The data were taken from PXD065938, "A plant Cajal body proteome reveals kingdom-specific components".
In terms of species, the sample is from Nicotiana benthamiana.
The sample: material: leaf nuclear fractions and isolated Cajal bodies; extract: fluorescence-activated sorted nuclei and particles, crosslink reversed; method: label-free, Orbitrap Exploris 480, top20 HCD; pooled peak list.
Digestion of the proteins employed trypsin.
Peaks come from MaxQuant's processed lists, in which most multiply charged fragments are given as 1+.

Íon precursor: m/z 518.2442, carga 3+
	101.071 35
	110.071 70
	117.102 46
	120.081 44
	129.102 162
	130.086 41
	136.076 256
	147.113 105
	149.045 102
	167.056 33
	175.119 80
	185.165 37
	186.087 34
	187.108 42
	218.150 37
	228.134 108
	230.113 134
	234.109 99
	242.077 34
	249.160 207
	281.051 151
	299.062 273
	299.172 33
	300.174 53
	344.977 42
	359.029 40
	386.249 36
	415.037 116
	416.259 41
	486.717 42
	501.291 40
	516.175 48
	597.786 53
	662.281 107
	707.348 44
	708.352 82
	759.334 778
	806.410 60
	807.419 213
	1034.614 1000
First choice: GSDVGGPQHDLAPM(ox)R (low)
Interpreted peaks: 175.119 is y1, 597.786 is y11^2+, 242.077 is b3-H2O, 101.071 is immonium Q, 110.071 is immonium H